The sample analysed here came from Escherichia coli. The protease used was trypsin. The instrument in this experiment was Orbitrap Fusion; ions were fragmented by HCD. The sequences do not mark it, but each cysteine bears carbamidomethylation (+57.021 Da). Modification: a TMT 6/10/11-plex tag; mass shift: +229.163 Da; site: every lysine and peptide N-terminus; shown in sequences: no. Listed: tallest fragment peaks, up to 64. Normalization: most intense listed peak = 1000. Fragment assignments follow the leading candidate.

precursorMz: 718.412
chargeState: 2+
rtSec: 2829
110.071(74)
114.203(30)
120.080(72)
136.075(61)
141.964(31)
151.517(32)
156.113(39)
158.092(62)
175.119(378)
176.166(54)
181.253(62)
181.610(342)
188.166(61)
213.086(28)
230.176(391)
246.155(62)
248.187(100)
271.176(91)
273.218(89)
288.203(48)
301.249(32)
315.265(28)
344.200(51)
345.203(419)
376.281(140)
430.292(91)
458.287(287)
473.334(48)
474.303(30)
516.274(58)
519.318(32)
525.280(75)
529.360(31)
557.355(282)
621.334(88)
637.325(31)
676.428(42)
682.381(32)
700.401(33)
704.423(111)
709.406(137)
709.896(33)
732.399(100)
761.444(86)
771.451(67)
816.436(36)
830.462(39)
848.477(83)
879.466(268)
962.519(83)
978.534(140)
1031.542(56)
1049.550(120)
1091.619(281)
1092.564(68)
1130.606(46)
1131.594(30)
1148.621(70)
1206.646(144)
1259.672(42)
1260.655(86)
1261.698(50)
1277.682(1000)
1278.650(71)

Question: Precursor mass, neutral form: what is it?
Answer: It is 1434.809 Da, since (m/z − 1.00728) × 2 gives that value.

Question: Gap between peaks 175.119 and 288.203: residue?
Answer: A residue mass of 113.084, that of leucine or isoleucine (L/I), matches the observed gap of 113.084.

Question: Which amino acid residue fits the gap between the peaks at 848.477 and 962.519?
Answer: The separation is 114.042, consistent with asparagine (N) at residue mass 114.043.

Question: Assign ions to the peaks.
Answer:
ion	m/z
immonium F	120.080
y1-NH3	158.092
y1	175.119
y2-NH3	271.176
y2	288.203
b1	345.203
a2	430.292
b2	458.287
y4	474.303
a3	529.360
b3	557.355
a4	676.428
b4	704.423
precursor-H2O++	709.406
precursor-NH3++	709.896
y7	732.399
b5	761.444
b6-H2O	830.462
b6	848.477
y8	879.466
b7	962.519
y9	978.534
b8-H2O	1031.542
b8	1049.550
y10	1091.619
b9-H2O	1130.606
b9-NH3	1131.594
b9	1148.621
b10	1261.698

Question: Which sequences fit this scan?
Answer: DLVFGSNSVLR (99%)

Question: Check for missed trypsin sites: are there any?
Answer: None were missed.

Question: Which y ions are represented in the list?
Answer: y1, y2, y4, y7, y8, y9 and y10.